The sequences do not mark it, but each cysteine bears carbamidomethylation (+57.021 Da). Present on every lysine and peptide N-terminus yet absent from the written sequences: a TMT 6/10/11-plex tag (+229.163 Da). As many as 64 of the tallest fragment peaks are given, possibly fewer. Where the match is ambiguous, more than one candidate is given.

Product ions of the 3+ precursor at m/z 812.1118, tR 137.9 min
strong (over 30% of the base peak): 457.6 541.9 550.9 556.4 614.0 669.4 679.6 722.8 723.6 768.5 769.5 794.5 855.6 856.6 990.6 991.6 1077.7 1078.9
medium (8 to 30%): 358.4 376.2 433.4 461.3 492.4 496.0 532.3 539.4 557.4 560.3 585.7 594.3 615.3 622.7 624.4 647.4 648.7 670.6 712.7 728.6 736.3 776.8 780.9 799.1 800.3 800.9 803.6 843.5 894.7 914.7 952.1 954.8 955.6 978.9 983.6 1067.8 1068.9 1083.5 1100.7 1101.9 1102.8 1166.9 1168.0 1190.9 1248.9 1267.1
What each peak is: 679.6 -> b12++ | 990.6 -> y9 | 722.8 -> b13++ | 614.0 -> b11-H2O++ | 991.6 -> y9 iso1 | 1077.7 -> y10 | 794.5 -> y7 | 914.7 -> b7 | 894.7 -> b16++ | 615.3 -> b4 or y12-H2O++ | 461.3 -> y4 | 843.5 -> b6 | 1190.9 -> y11 | 728.6 -> b5 | 560.3 -> y5 | 496.0 -> y9++ | 1100.7 -> b9 | 539.4 -> y10++ | 624.4 -> y12++ | 983.6 -> b8-H2O | 647.4 -> y6
Peptide call: VQSALDASVSGLSPVFSVQTGR (0.99)
Precursor error: +2.8 ppm | Share of listed intensity explained: 39% | Bonds covered: 12 of 21 | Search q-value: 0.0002 | Protein: Peptidyl-Asp metallopeptidase (PAPYR_9200, A0ABQ8U8Y9) | Residues: 1027-1048 | Taxon: Paratrimastix pyriformis | Measured neutral mass: 2433.314 Da | Residues whose order the peaks leave open: V1-L5, S8-V9, P14-V15, Q19-R22

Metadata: Taxon: Paratrimastix pyriformis. Sample details: material: cells; tmt channels: differential centrifugation subcellular fractions (LOPIT). Enzyme: trypsin. The fragmentation method was CID, and the measurements were made on Orbitrap Fusion. Fragment tolerance: 0.5 m/z.